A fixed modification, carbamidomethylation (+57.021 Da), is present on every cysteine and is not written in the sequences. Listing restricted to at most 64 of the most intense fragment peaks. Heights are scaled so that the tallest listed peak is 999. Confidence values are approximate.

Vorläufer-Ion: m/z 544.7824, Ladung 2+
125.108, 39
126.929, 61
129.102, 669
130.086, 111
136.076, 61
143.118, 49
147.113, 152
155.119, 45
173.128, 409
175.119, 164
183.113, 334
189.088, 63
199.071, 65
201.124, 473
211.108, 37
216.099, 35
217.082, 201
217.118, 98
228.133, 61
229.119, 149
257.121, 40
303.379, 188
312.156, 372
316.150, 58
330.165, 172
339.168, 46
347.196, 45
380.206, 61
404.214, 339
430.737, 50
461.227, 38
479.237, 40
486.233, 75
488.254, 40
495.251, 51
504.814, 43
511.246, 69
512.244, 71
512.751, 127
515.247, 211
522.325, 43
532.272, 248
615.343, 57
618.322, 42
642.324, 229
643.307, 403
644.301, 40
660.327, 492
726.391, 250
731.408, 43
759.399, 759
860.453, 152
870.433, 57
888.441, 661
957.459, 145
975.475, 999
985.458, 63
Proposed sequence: LSEVQQGAEK (0.99)
PTMs: none
Error: -0.6 ppm
Explained intensity: 79%
Bond coverage: 8 of 9
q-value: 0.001
Source protein: N-acetylgalactosamine kinase (Galk2, A0A2B4RPJ4)
Observed mass: 1087.550 Da
Residues whose order the peaks leave open: A8-E9
Ions assigned: y1-H2O (129.102) | y1-NH3 (130.086) | y1 (147.113) | a2 (173.128) | b2-H2O (183.113) | internal SE-CO (189.088) | internal SE-H2O (199.071) | b2 (201.124) | internal EV-H2O (211.108) | internal SE (217.082) | internal VQ (228.133) | internal EV (229.119) | b3-H2O (312.156) | internal SEV (316.150) | b3 (330.165) | y3 (347.196) | y7++ (380.206) | y4 (404.214) | y9-H2O++ (479.237) | y5-NH3 (515.247) | y5 (532.272) | y6-H2O (642.324) | y6-NH3 (643.307) | y6 (660.327) | y7 (759.399) | y8-H2O (870.433) | y8 (888.441) | y9-H2O (957.459) | y9 (975.475)

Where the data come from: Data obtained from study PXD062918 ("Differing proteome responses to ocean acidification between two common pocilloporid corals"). The sample originates from Stylophora pistillata. The sample: material: whole body tissue; treatment: seawater pCO2 ~940 ppm; time: 62 days; medium: seawater at 28 C; method: Q Exactive HF, label-free. The digestion used trypsin. Dissociation method: HCD.